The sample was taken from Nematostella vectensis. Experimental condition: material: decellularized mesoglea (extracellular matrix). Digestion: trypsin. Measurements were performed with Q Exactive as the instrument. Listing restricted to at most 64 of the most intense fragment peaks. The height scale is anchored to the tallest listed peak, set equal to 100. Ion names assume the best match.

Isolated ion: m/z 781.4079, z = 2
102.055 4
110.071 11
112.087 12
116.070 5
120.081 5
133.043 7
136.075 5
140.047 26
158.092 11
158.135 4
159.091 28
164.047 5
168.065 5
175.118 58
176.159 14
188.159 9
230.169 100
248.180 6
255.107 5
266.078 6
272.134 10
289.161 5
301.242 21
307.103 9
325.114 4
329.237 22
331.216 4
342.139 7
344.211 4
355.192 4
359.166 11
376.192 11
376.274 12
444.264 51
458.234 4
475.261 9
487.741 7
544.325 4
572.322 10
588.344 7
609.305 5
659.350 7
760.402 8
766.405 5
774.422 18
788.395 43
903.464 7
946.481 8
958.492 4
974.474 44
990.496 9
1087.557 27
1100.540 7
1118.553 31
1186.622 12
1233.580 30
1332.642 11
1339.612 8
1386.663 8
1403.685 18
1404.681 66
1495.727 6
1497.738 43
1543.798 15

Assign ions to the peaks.
102.055 [immonium E], 112.087 [immonium R-NH3], 158.092 [y1-NH3], 159.091 [immonium W], 175.118 [y1], 230.169 [intact tag], 272.134 [y2-NH3], 289.161 [y2], 301.242 [a1], 329.237 [b1], 359.166 [y3-NH3], 376.192 [y3], 444.264 [b2], 458.234 [y4-NH3], 475.261 [y4], 544.325 [a3], 572.322 [b3], 588.344 [y5], 659.350 [b4], 760.402 [a5], 774.422 [y6], 788.395 [b5], 903.464 [y7], 946.481 [a6], 974.474 [b6], 990.496 [y8], 1087.557 [b7], 1100.540 [y9-H2O], 1118.553 [y9], 1186.622 [b8], 1233.580 [y10]

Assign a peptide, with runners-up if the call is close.
[TMT6plex]-VDQSEWIVSNR
Estimated confidence: 0.90

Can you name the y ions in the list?
y1, y2, y3, y4, y5, y6, y7, y8, y9 and y10.

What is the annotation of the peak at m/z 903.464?
m/z 903.464 is identified as y7, representing the last 7 residues (EWIVSNR), charge 1+.